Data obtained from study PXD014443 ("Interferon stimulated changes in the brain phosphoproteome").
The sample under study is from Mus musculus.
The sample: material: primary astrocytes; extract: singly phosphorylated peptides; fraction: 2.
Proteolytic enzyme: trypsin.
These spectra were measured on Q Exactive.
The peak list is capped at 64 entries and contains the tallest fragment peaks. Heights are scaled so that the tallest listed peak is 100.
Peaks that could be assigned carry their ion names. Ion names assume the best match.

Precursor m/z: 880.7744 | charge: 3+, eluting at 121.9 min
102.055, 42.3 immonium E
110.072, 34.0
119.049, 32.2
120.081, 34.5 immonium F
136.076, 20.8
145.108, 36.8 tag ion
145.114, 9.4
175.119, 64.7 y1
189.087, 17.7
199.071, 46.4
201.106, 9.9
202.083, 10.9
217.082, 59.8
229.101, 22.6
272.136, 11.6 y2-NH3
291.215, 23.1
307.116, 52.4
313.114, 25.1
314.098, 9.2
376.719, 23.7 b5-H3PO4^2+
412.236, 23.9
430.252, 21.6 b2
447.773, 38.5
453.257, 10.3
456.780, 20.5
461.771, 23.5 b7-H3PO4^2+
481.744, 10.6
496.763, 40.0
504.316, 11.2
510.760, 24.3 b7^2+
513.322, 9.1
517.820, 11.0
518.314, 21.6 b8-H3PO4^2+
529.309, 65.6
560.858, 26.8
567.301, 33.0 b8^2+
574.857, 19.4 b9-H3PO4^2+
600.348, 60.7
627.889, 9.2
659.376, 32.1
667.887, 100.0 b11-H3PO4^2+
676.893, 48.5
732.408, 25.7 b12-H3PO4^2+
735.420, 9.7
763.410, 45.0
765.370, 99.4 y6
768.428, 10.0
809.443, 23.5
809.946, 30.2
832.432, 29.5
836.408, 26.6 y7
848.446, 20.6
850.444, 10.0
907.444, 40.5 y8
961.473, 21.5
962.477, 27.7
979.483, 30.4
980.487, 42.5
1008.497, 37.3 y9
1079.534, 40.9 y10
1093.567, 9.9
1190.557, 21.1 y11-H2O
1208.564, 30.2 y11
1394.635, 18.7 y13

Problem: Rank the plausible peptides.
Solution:
1. (itraq4)-ERPRS(ph)AVLLADEATAAPMFTNR 99%

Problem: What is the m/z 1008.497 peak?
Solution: At m/z 1008.497: y9, corresponding to the last 9 residues (TAAPMFTNR), charge 1+.

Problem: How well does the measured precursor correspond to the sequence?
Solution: The theoretical m/z is 880.7744, which gives an error of 0.0 ppm.